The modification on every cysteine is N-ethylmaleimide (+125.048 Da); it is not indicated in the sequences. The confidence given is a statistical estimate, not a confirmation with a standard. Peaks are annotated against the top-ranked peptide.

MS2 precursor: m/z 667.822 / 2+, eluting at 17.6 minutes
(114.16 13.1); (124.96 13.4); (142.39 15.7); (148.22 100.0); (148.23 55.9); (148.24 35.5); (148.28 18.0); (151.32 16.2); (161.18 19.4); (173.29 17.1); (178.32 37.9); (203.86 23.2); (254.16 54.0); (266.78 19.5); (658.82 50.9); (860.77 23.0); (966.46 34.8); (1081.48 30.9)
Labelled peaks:
966.46  y10
1081.48  y11 +D
254.16  b2 +RP
658.82  parent-H2O++
Peptide candidates:
  RPDGSSMPSTATK - 60%
  another sequence or form - 40%
Observed mass: 1333.629 Da

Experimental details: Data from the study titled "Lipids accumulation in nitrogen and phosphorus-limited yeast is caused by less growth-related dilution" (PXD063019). The study covers Yarrowia lipolytica and Rhodotorula toruloides. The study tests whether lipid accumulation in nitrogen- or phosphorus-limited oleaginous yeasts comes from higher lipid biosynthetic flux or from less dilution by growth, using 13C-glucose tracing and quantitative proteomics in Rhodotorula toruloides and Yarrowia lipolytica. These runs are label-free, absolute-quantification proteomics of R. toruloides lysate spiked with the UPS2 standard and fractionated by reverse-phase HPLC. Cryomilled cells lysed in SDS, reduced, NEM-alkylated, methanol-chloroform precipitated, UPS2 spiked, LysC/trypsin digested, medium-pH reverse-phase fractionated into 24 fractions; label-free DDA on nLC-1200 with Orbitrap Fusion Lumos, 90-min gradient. Sample details: strain: IFO0880; material: cells; method: label-free data-dependent acquisition, Orbitrap Fusion Lumos. The digesting enzyme was trypsin. The spectra were recorded with HCD fragmentation.